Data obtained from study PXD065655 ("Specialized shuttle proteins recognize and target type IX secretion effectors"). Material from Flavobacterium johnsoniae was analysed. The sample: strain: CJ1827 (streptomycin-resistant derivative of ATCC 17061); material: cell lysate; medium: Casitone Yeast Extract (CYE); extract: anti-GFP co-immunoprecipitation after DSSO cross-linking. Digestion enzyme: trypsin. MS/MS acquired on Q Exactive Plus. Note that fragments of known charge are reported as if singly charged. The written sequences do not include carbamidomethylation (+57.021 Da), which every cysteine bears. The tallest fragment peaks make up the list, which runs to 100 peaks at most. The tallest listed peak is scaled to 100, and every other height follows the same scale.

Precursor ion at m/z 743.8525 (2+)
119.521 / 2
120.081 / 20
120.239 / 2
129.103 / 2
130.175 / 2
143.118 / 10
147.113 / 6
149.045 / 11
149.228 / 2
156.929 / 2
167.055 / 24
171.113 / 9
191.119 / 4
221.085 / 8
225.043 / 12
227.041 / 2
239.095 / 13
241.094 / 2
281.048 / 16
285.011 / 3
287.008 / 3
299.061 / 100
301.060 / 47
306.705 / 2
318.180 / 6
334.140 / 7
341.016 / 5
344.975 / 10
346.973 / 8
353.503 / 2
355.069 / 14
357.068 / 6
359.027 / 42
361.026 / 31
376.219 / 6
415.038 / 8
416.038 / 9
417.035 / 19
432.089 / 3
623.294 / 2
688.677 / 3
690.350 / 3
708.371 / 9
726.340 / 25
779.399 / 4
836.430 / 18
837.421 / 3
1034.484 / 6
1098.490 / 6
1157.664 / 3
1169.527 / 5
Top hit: AVFADM(+15.99)GAGFQTQK, probability 99%
Modified residues: oxidation on M6 | Chemical formula: C65H99N17O21S | Theoretical neutral mass: 1485.6922 Da | Bonds covered: 8 of 13 | Protein match: Outer membrane protein beta-barrel domain-containing protein (SAMN05444388_101417, O30488) | Residues: 105-118 | Organism: Flavobacterium johnsoniae | Observed mass: 1485.690 Da | Termini: one end was not made by the enzyme | Order taken from the database: A1-V2, D5-M6, G9-Q11, T12-Q13
Annotated peaks: {"y1": 147.113, "y3": 376.219, "y6": 708.371, "y7": 779.399, "y8": 836.430, "y10": 1098.490, "y11": 1169.527, "b2": 171.113, "b3": 318.180, "y1-H2O": 129.103, "y6-H2O": 690.350, "a2": 143.118, "F immonium": 120.081}